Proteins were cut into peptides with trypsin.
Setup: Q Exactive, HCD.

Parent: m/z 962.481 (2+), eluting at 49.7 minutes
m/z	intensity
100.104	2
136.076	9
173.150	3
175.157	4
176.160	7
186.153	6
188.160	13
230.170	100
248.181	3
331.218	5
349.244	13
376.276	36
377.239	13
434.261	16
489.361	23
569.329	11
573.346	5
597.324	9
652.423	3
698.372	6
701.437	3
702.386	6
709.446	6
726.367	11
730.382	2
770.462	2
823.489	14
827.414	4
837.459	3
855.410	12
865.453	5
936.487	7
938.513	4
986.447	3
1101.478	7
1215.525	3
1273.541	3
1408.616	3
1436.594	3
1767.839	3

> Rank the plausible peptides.
(tmt)-FGYEEMDNGYLK(tmt)
Chance of being right: 99%
Runners-up: -

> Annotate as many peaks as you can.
{"136.076": "Y immonium", "230.170": "tag ion", "349.244": "a1", "376.276": "y1", "377.239": "b1", "434.261": "b2", "489.361": "y2", "569.329": "a3", "597.324": "b3", "652.423": "y3", "698.372": "a4", "709.446": "y4", "726.367": "b4", "823.489": "y5", "827.414": "a5", "855.410": "b5", "938.513": "y6", "986.447": "b6", "1101.478": "b7", "1215.525": "b8"}

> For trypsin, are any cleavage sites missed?
Missed cleavages: none.

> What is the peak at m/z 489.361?
The m/z 489.361 peak is y2, meaning the last 2 residues (LK), charge 1+.

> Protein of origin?
Peroxisomal acyl-coenzyme A oxidase 1 (Acox1, Q9R0H0), residues 230 to 241; the same sequence is also encoded elsewhere (other genes: 2).